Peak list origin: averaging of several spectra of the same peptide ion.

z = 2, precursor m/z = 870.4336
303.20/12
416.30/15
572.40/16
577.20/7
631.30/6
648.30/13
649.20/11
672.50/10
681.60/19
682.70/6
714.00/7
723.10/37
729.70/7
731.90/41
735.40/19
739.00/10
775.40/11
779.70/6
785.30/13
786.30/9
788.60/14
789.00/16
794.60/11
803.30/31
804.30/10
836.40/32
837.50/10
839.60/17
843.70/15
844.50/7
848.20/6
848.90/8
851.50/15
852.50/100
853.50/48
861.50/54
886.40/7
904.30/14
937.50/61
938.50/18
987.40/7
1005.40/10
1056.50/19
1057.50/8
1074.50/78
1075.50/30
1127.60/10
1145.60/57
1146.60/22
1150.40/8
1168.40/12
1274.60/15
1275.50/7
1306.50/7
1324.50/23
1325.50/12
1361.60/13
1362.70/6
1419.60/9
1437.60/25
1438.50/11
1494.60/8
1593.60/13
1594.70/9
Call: YNTSEAHTTYGVIGVK, 99%
Protein: Small ribosomal subunit protein uS3 (rpsC, P0A7V3) | Protein positions: 184-199 | Taxon: Escherichia coli | Residues whose order the peaks leave open: G11-V12
Annotation: 1074.50 y10, 937.50 y9, 1145.60 y11, 861.50 precursor-H2O++, 731.90 y14++, 836.40 y8, 803.30 b7, 1075.50 y10 M+1, 1437.60 b13, 1324.50 b12, 1146.60 y11 M+1, 1056.50 y10-H2O, 681.60 y13++, 735.40 y7, 938.50 y9 M+1, 572.40 y6, 789.00 y15++, 1274.60 y12, 416.30 y4, 904.30 b8, 1593.60 b15, 785.30 b7-H2O, 648.30 b6-H2O, 1361.60 y13, 303.20 y3, 1325.50 b12 M+1, 1168.40 b10, 1438.50 b13 M+1, 775.40 a7, 672.50 y13-H2O++, 1127.60 y11-H2O, 837.50 y8 M+1, 804.30 b7 M+1, 1005.40 b9, 1594.70 b15 M+1, 1419.60 b13-H2O, 1150.40 b10-H2O, 1494.60 b14, 577.20 b5-H2O, 1306.50 b12-H2O, 987.40 b9-H2O, 1275.50 y12 M+1, 886.40 b8-H2O, 1362.70 y13 M+1

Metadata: Sample organism: Escherichia coli. The experiment used CID for fragmentation. Low-resolution MS/MS; allow 0.5 m/z on fragment masses.